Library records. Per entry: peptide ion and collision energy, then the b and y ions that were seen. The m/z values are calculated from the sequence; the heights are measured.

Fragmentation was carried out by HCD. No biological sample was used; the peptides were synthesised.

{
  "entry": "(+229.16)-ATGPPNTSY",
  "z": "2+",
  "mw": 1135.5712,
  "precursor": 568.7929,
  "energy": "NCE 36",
  "peakList": {"182.081": [0.140, "y1"],"269.113": [0.090, "y2"],"301.207": [0.050, "b1"],"402.255": [0.080, "b2"],"459.276": [1.000, "b3"],"556.329": [0.140, "b4"],"767.425": [0.290, "b6"],"868.473": [0.050, "b7"],"955.505": [0.010, "b8"]}
}

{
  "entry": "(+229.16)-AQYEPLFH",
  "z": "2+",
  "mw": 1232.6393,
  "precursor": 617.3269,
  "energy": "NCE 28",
  "peakList": {"156.077": [1.000, "y1"],"301.207": [0.030, "b1"],"303.145": [0.330, "y2"],"416.229": [0.010, "y3"],"429.266": [0.070, "b2"],"513.282": [0.160, "y4"],"592.329": [0.100, "b3"],"721.372": [0.720, "b4"],"805.388": [0.010, "y6"],"818.425": [0.120, "b5"],"931.509": [0.790, "b6"],"1078.577": [0.840, "b7"]}
}

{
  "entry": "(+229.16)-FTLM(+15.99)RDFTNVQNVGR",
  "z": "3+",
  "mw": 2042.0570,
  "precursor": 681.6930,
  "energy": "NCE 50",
  "peakList": {"175.119": [1.000, "y1"],"232.140": [0.340, "y2"],"331.209": [0.240, "y3"],"377.239": [0.710, "b1"],"445.252": [0.280, "y4"],"478.286": [0.930, "b2"],"573.310": [0.190, "y5"],"591.370": [0.520, "b3"],"672.379": [0.200, "y6"],"786.422": [0.440, "y7"],"887.469": [0.230, "y8"],"1034.538": [0.240, "y9"],"1149.565": [0.170, "y10"],"1371.693": [0.050, "b9"]}
}

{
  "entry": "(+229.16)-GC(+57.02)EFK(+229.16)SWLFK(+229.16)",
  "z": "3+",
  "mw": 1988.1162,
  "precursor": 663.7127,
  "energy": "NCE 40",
  "peakList": {"287.192": [0.220, "b1"],"376.276": [0.950, "y1"],"447.222": [0.210, "b2"],"523.344": [1.000, "y2"],"540.799": [0.340, "b5 2+"],"576.265": [0.530, "b3"],"584.315": [0.440, "b6 2+"],"633.902": [0.100, "y6 2+"],"636.428": [0.640, "y3"],"677.355": [0.520, "b7 2+"],"707.437": [0.170, "y7 2+"],"723.333": [0.300, "b4"],"733.897": [0.410, "b8 2+"],"771.958": [0.080, "y8 2+"],"807.431": [0.160, "b9 2+"],"822.508": [0.410, "y4"],"851.973": [0.070, "y9 2+"],"909.540": [0.580, "y5"],"1080.591": [0.110, "b5"],"1167.623": [0.180, "b6"],"1353.703": [0.060, "b7"],"1466.787": [0.040, "b8"]}
}

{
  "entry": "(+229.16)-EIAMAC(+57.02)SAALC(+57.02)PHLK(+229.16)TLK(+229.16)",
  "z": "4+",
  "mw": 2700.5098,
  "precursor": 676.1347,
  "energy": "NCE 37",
  "peakList": {"359.213": [0.043, "b1"],"376.276": [0.217, "y1"],"399.941": [0.043, "y6 3+"],"432.292": [0.065, "y7 3+"],"474.336": [0.065, "y4 2+"],"489.360": [0.065, "y2"],"530.878": [0.109, "y5 2+"],"543.334": [0.217, "b3"],"590.407": [0.065, "y3"],"599.408": [0.130, "y6 2+"],"647.934": [0.565, "y7 2+"],"674.374": [0.304, "b4"],"676.721": [1.000, "y14 3+"],"727.950": [0.196, "y8 2+"],"745.412": [0.196, "b5"],"784.492": [0.130, "y9 2+"],"820.010": [0.130, "y10 2+"],"855.529": [0.043, "y11 2+"],"1063.511": [0.043, "b8"],"1134.548": [0.065, "b9"]}
}

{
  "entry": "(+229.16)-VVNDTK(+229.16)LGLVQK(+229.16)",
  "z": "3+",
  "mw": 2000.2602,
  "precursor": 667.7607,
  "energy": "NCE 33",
  "peakList": {"329.239": [0.214, "b1"],"376.276": [0.143, "y1"],"428.307": [0.143, "b2"],"504.334": [0.214, "y2"],"558.345": [0.214, "b6 2+"],"603.403": [0.143, "y3"],"614.887": [0.286, "b7 2+"],"643.398": [0.214, "b8 2+"],"657.377": [0.500, "b4"],"672.953": [1.000, "y8 2+"],"699.940": [0.214, "b9 2+"],"749.474": [0.143, "b10 2+"],"773.508": [0.214, "y5"],"787.488": [0.143, "y10 2+"],"813.503": [0.143, "b11 2+"],"837.022": [0.286, "y11 2+"]}
}

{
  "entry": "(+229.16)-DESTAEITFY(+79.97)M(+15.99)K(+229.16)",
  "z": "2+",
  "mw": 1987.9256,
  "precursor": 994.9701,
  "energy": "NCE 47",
  "peakList": {"345.197": [1.000, "b1"],"376.276": [0.630, "y1"],"474.240": [0.530, "b2"],"561.272": [0.430, "b3"],"662.319": [0.600, "b4"],"733.357": [0.470, "b5"],"862.399": [0.780, "b6"],"975.483": [0.220, "b7"],"1076.531": [0.080, "b8"]}
}

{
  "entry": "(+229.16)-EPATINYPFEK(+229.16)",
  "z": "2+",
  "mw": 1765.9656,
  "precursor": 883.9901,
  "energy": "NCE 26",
  "peakList": {"359.213": [1.000, "b1"],"376.276": [0.300, "y1"],"456.266": [0.030, "b2"],"505.318": [0.080, "y2"],"527.303": [0.090, "b3"],"628.350": [0.150, "b4"],"652.387": [0.030, "y3"],"704.887": [0.250, "y10 2+"],"741.434": [0.180, "b5"],"749.440": [0.680, "y4"],"855.477": [0.180, "b6"],"912.503": [0.180, "y5"],"1018.541": [0.250, "b7"],"1026.546": [0.240, "y6"],"1139.630": [0.080, "y7"],"1240.677": [0.070, "y8"],"1311.715": [0.020, "y9"],"1391.704": [0.100, "b10"],"1408.767": [0.510, "y10"]}
}

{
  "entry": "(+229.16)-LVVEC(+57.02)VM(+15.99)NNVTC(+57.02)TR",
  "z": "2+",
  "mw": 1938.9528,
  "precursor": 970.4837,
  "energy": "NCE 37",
  "peakList": {"175.119": [0.290, "y1"],"276.167": [0.060, "y2"],"343.254": [1.000, "b1"],"436.197": [0.100, "y3"],"442.323": [0.830, "b2"],"537.245": [0.100, "y4"],"541.391": [0.360, "b3"],"636.313": [0.070, "y5"],"670.434": [0.410, "b4"],"750.356": [0.080, "y6"],"830.464": [0.310, "b5"],"864.399": [0.110, "y7"],"929.533": [0.220, "b6"],"1076.568": [0.030, "b7"]}
}

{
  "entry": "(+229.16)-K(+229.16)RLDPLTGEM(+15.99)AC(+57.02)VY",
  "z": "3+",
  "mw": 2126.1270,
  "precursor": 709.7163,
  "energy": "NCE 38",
  "peakList": {"182.081": [0.140, "y1"],"281.150": [0.080, "y2"],"294.218": [0.020, "b1 2+"],"372.268": [0.020, "b2 2+"],"441.180": [0.010, "y3"],"486.324": [1.000, "b4 2+"],"587.428": [0.020, "b1"],"591.392": [0.080, "b6 2+"],"641.916": [0.060, "b7 2+"],"670.427": [0.110, "b8 2+"],"734.948": [0.660, "b9 2+"],"808.466": [0.220, "b10 2+"],"843.984": [0.070, "b11 2+"],"924.000": [0.010, "b12 2+"],"971.640": [0.120, "b4"]}
}

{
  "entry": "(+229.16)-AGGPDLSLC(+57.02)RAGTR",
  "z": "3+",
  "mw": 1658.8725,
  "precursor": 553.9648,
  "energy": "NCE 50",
  "peakList": {"175.119": [0.420, "y1"],"276.167": [0.030, "y2"],"280.667": [0.020, "y5 2+"],"301.207": [0.190, "b1"],"333.188": [0.090, "y3"],"358.229": [0.220, "b2"],"360.682": [0.010, "y6 2+"],"404.225": [0.220, "y4"],"415.250": [0.840, "b3"],"460.740": [0.020, "y8 2+"],"512.303": [0.030, "b4"],"517.282": [0.100, "y9 2+"],"623.322": [0.010, "y11 2+"],"627.330": [1.000, "b5"],"680.344": [0.010, "y13 2+"],"720.357": [0.020, "y6"],"740.414": [0.070, "b6"],"827.446": [0.050, "b7"],"833.441": [0.010, "y7"]}
}